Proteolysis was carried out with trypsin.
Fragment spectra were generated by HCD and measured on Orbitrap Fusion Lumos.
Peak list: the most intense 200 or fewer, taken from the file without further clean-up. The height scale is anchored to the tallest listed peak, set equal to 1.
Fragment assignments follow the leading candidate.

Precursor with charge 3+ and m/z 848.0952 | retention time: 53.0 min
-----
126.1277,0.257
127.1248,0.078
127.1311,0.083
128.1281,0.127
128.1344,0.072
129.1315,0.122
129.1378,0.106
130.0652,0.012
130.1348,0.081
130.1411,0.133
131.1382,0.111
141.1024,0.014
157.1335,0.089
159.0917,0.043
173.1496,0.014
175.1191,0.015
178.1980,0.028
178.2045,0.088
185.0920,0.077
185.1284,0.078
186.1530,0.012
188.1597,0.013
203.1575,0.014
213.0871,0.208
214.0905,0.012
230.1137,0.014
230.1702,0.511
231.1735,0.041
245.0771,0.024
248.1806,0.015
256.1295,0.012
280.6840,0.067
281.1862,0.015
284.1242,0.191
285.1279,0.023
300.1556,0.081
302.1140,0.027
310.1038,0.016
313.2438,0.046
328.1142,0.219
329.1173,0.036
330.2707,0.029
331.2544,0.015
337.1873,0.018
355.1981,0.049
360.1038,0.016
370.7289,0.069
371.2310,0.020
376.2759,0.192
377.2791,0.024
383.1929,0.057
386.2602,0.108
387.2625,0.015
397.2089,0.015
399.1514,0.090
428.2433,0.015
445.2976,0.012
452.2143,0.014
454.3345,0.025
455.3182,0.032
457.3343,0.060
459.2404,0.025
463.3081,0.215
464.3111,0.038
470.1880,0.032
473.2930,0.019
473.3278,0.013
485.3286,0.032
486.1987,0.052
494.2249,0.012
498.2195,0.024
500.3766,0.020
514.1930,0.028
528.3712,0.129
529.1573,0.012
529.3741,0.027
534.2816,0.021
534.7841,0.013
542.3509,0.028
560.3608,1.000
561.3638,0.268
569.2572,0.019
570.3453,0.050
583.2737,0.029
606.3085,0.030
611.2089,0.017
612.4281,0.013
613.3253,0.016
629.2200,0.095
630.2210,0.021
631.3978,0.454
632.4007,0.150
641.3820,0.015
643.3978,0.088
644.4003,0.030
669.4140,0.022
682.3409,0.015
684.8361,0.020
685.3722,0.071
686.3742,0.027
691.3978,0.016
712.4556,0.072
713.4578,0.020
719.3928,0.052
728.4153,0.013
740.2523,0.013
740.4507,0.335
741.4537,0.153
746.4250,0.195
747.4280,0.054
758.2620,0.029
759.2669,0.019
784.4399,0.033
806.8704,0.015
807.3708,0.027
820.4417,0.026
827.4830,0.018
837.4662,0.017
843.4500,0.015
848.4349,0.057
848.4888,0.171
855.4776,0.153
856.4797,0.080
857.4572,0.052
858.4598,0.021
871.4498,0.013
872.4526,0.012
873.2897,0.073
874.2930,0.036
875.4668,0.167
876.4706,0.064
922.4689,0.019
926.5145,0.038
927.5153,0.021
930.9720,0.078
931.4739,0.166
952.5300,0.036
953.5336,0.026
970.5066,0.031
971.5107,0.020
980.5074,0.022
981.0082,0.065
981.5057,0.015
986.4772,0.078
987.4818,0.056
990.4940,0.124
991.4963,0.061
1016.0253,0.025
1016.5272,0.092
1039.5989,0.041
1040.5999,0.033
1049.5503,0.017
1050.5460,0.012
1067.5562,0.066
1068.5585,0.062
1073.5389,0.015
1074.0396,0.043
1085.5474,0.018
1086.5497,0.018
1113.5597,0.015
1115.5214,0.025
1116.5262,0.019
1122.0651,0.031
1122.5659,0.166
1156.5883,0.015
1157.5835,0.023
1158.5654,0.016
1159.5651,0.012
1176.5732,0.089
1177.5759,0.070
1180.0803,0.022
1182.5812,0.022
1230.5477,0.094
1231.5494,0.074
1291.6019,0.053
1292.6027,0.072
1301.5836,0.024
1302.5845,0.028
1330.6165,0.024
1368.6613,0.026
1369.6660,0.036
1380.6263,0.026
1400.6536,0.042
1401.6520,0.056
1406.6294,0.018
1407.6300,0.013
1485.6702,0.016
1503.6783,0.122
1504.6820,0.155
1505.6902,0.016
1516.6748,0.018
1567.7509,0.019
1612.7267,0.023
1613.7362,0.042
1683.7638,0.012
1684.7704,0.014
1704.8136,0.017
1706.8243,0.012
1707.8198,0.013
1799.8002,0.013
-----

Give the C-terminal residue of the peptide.
Lysine [K].

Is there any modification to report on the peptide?
Yes, the peptide has a TMT 6/10/11-plex tag on K8 and a TMT 6/10/11-plex tag on K19.

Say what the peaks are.
y1 +K(+229.16) 376.2759; y2 +S 463.3081; y3 +P 560.3608; y3++ 280.6840; y4 +A 631.3978; y5 +D 746.4250; y6 +E 875.4668; y7 +D 990.4940; y8 +W 1176.5732; y9 +D 1291.6019; y10 +D 1406.6294; y11 +P 1503.6783; y12++ +K(+229.16) 930.9720; y13++ +V 980.5074; y14++ +A 1016.0253; y15++ +D 1073.5389; y16++ +P 1122.0651; b2 +IA 185.1284; b3 +D 300.1556; b4 +P 397.2089; b6 +DA 583.2737; b7 +V 682.3409; b8 +K(+229.16) 1039.5989; y2-H2O 445.2976; y3-H2O 542.3509; y5-H2O 728.4153; y6-H2O 857.4572; y8-H2O 1158.5654; y11-H2O 1485.6702; y16-NH3++ 1113.5597; b5-H2O 494.2249; a2 157.1335; APS internal 256.1295; ADP internal 284.1242; DPD internal 328.1142; DED internal 360.1038; PDAV internal 383.1929; ADPD internal 399.1514; PDDW internal 514.1930; AVK(+229.16) internal 528.3712; K(+229.16)PD internal 570.3453; PDDWD internal 629.2200; DAVK(+229.16) internal 643.3978; VK(+229.16)PD internal 669.4140; K(+229.16)PDD internal 685.3722; PDAVK(+229.16) internal 740.4507; PDDWDE internal 758.2620; imm W 159.0917; intact tag 230.1702; tag reporter 126.1277; tag reporter 127.1248; tag reporter 127.1311; tag reporter 128.1281; tag reporter 128.1344; tag reporter 129.1315; tag reporter 129.1378; tag reporter 130.1348; tag reporter 130.1411; tag reporter 131.1382; intact tag isotope 231.1735; y3++ isotope 281.1862; ADP internal isotope 285.1279; DPD internal isotope 329.1173; y1 isotope 377.2791; y2 isotope 464.3111; AVK(+229.16) internal isotope 529.3741; y3 isotope 561.3638; PDDWD internal isotope 630.2210; y4 isotope 632.4007; DAVK(+229.16) internal isotope 644.4003; K(+229.16)PDD internal isotope 686.3742; PDAVK(+229.16) internal isotope 741.4537; y5 isotope 747.4280; PDDWDE internal isotope 759.2669; y6-H2O isotope 858.4598; y6 isotope 876.4706; y12++ isotope 931.4739; y7 isotope 991.4963; b8 isotope 1040.5999; y8-H2O isotope 1159.5651; y8 isotope 1177.5759; y9 isotope 1292.6027; y10 isotope 1407.6300; y11 isotope 1504.6820; y11 2nd isotope 1505.6902

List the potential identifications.
- IADPDAVK(+229.16)PDDWDEDAPSK(+229.16) - near certain, 99%

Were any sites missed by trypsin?
None present.

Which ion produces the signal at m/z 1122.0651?
The ion at m/z 1122.0651 is y16++, corresponding to the last 16 residues (PDAVKPDDWDEDAPSK), charge 2+.